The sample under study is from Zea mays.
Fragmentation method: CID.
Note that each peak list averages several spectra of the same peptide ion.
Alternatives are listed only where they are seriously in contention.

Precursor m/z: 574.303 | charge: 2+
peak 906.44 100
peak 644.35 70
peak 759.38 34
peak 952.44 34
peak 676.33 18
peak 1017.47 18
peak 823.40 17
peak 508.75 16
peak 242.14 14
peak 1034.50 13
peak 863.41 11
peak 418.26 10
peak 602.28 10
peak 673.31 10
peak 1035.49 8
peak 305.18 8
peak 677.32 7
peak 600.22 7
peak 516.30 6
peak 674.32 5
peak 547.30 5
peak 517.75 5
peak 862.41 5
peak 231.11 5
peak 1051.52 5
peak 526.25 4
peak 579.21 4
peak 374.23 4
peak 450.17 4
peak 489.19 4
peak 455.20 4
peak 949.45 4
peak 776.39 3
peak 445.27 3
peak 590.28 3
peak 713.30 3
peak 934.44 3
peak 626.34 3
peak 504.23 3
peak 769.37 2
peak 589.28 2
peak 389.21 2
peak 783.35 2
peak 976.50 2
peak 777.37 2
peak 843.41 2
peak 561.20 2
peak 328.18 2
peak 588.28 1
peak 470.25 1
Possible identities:
#1 LQFDPELASK, 99%
Molecular formula: C52H82N12O17
Intensity explained: 63%
Identified fragments:
peak 906.44 100 <y8>
peak 644.35 70 <y6>
peak 759.38 34 <y7>
peak 952.44 34 <?>
peak 676.33 18 <?>
peak 1017.47 18 <y9-NH3>
peak 823.40 17 <?>
peak 508.75 16 <y9-H2O++>
peak 242.14 14 <b2>
peak 1034.50 13 <y9>
peak 863.41 11 <?>
peak 418.26 10 <y4>
peak 602.28 10 <?>
peak 673.31 10 <?>
peak 1035.49 8 <y9 isotope>
peak 305.18 8 <y3>
peak 677.32 7 <?>
peak 600.22 7 <?>
peak 516.30 6 <?>
peak 674.32 5 <?>
peak 547.30 5 <y5>
peak 517.75 5 <y9++>
peak 862.41 5 <?>
peak 231.11 5 <?>
peak 1051.52 5 <?>
peak 526.25 4 <?>
peak 579.21 4 <?>
peak 374.23 4 <?>
peak 450.17 4 <?>
peak 489.19 4 <internal FDPE>
peak 455.20 4 <internal DPEL>
peak 949.45 4 <?>
peak 776.39 3 <?>
peak 445.27 3 <?>
peak 590.28 3 <?>
peak 713.30 3 <b6-NH3>
peak 934.44 3 <?>
peak 626.34 3 <y6-H2O>
peak 504.23 3 <b4>
peak 769.37 2 <?>
peak 589.28 2 <?>
peak 389.21 2 <b3>
peak 783.35 2 <?>
peak 976.50 2 <?>
peak 777.37 2 <?>
peak 843.41 2 <b7>
peak 561.20 2 <?>
peak 328.18 2 <?>
peak 588.28 1 <?>
peak 470.25 1 <?>